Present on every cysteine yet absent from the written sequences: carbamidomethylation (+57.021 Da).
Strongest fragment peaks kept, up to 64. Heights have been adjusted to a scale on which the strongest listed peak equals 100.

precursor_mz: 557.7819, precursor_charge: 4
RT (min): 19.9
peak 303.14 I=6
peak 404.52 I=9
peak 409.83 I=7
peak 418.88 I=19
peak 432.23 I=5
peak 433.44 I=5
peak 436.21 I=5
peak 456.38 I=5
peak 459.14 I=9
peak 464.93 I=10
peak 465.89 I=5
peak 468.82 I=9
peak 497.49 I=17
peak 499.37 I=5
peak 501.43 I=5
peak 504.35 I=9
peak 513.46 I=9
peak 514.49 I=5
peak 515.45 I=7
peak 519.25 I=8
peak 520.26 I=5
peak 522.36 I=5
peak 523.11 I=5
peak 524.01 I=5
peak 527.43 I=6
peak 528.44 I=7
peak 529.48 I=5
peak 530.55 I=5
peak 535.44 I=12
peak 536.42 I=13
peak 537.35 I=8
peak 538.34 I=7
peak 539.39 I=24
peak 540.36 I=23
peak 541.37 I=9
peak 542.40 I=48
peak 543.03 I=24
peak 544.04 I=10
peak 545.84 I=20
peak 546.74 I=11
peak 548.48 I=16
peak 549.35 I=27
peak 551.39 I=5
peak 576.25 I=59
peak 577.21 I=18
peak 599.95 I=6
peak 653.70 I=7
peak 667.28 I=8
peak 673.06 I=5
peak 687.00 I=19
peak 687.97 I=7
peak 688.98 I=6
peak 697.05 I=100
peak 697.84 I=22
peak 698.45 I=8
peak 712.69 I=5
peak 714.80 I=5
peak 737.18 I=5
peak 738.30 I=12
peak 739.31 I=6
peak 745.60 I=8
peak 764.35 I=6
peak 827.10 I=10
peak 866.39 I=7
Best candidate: LKQQQVSDHISQPYGSEQR
Estimated confidence: high
Other possibilities: -
PTMs: none
Formula: C94H150N30O33
Monoisotopic mass: 2227.0982 Da
Error: +0.2 ppm
Intensity explained: 32%
Bond coverage: 6 of 18
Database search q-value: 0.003
Protein match: Interleukin-6 receptor subunit beta (Il6st, Q00560)
Organism: Mus musculus
Peak assignments:
y2: 303.14
y7++: 418.88
y3: 432.23
b13+++: 497.49
y4: 519.25
y5: 576.25
y5 M+1: 577.21
b12++: 697.05
b13++: 745.60
b14++: 827.10

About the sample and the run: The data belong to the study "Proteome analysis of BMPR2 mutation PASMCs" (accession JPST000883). The sample derives from Mus musculus. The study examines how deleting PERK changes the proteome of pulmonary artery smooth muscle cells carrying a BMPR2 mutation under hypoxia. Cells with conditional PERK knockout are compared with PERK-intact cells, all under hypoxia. Sample conditions: material: pulmonary artery smooth muscle cells; genotype: BMPR2 mutant, PERK conditional knockout; treatment: hypoxia. The proteins had been digested by trypsin. The instrument was Orbitrap Fusion ETD. Fragment tolerance: 0.5 m/z.